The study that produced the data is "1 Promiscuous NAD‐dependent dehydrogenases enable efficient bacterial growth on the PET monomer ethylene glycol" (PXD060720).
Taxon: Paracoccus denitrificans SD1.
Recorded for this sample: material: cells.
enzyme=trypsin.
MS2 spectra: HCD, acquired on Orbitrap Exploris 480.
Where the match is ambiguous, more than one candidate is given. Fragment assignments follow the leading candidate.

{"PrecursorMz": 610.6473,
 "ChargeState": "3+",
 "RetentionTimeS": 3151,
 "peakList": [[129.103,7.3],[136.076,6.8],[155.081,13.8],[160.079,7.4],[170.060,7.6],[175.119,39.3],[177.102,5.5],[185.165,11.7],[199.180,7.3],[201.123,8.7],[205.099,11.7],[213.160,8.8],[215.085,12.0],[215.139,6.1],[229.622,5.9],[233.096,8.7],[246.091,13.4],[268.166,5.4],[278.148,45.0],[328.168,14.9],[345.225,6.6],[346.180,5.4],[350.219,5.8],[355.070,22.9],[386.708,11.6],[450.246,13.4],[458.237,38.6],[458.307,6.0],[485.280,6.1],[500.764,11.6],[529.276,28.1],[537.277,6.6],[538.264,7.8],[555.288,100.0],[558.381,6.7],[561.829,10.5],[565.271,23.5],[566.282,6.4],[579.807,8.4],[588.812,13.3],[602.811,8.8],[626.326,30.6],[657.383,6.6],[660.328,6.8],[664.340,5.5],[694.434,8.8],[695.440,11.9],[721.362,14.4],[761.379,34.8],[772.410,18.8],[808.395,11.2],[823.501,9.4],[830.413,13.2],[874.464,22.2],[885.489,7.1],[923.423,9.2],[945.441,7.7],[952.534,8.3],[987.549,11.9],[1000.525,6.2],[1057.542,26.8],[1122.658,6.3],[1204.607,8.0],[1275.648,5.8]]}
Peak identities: y1 +R at 175.119, y4 +PAD at 458.237, y4^2 at 229.622, y5 +P at 555.288, y5^2 at 278.148, y6 +A at 626.326, y8 +GF at 830.413, y9 +D at 945.441, b2 +VI at 213.160, b3 +H at 350.219, b6 +HGI at 657.383, b7 +D at 772.410, b7^2 at 386.708, b8 +I at 885.489, b9 +D at 1000.525, b9^2 at 500.764, b10 +G at 1057.542, b10^2 at 529.276, b11 +F at 1204.607, b11^2 at 602.811, b12 +A at 1275.648, y5-H2O at 537.277, y5-NH3 at 538.264, a2 at 185.165, int GF-CO at 177.102, int GF at 205.099
What it could be:
1. VIHHGIDIDGFAPPADR [99%]
PTMs: none; Molecular formula: C82H124N24O24; Calculated mass: 1828.9220 Da; Precursor error: -1.1 ppm; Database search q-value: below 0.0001; Residues the ladder does not order: V1-I2, H4-I6, P14-D16